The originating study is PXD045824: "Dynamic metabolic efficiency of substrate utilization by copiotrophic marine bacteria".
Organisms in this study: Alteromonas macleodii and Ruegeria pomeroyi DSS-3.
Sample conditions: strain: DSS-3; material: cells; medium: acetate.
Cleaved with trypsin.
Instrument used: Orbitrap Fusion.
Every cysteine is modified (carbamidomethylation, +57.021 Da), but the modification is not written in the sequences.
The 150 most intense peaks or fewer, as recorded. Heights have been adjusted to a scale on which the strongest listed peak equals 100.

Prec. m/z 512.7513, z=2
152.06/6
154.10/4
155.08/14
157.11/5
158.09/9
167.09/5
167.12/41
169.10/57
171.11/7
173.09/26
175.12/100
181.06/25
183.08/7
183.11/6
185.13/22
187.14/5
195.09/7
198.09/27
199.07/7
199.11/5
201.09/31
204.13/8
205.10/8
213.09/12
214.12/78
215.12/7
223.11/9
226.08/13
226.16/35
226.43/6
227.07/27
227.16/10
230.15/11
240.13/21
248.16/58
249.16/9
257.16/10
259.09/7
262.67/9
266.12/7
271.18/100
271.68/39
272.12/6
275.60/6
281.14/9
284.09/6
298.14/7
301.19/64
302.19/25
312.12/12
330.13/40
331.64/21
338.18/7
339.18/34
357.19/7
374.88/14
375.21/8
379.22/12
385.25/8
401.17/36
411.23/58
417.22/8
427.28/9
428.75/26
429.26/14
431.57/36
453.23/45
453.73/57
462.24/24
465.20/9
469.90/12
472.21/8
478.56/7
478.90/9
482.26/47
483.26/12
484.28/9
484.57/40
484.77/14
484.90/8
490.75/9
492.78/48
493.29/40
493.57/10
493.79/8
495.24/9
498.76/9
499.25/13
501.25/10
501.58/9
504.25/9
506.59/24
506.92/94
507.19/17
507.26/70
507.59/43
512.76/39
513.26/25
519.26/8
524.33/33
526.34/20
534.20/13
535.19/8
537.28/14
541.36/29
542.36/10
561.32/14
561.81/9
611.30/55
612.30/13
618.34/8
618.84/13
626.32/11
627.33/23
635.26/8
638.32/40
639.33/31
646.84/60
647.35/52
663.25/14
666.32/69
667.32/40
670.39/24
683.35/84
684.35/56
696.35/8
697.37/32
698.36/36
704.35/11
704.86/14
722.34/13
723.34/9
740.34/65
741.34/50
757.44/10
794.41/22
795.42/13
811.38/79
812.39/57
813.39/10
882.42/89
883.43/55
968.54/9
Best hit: AAAAEEAYTK (confident)
Mods: none | Monoisotopic mass: 1023.4873 Da | Share of listed intensity explained: 25% | Bonds covered: 7 of 9
Explained peaks:
ion	m/z
y8	882.42
y7	811.38
b3	214.12
y6	740.34
y2	248.16
y3	411.23
y7 iso1	812.39
y5	611.30
y8 iso1	883.43
y6 iso1	741.34
y4	482.26
internal AEE	330.13
internal AAEE	401.17
y5 iso1	612.30
y6-H2O	722.34
y4 iso1	483.26
internal AEE-H2O	312.12
y2-H2O	230.15
y7 iso2	813.39
y2 iso1	249.16
internal EAYT	465.20
y6-H2O iso1	723.34
b3 iso1	215.12
internal AAE	272.12
Likely co-fragmented peptide: ATARPEAPAAAPKPGK, 3+, precursor 511.62. Ions: b2 173.09, y2 204.13, y3 301.19, y5 526.34, b6 626.32, b7 697.37